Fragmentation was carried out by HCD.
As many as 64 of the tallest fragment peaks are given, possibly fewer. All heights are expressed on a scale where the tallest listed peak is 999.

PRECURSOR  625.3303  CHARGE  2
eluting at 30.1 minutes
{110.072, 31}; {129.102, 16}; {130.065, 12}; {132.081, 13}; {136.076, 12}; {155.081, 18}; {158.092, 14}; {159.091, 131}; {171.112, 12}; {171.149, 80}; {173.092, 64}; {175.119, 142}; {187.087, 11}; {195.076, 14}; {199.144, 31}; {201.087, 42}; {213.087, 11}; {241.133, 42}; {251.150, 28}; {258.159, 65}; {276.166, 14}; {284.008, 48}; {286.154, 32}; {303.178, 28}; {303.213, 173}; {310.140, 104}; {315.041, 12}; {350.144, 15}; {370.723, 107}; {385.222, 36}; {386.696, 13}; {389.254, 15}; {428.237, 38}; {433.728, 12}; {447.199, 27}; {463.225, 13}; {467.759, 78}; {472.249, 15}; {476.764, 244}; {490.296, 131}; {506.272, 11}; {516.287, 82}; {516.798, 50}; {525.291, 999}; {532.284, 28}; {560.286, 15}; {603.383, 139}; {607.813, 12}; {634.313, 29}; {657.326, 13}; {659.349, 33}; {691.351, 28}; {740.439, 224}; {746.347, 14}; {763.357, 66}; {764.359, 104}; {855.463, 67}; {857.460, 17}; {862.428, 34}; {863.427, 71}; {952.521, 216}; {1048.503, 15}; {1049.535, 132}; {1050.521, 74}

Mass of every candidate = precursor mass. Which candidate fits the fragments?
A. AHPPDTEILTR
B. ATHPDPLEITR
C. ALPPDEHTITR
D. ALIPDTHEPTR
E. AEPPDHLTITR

E: AEPPDHLTITR. A count of matched b and y ions gives 4 for A, 5 for B, 4 for C, 2 for D and 13 for E.

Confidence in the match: 99%
Ions assigned:
mz,ion
175.119,y1+
276.166,y2+
389.254,y3+
490.296,y4+
603.383,y5+
740.439,y6+
370.723,y6++
855.463,y7+
428.237,y7++
952.521,y8+
476.764,y8++
525.291,y9++
201.087,b2+
158.092,y1-NH3+
258.159,y2-H2O+
467.759,y8-H2O++
516.287,y9-H2O++
173.092,a2+
213.087,internal PD
251.150,internal HL
310.140,internal PPD
350.144,internal PDH
447.199,internal PPDH
560.286,internal PPDHL
110.072,immonium H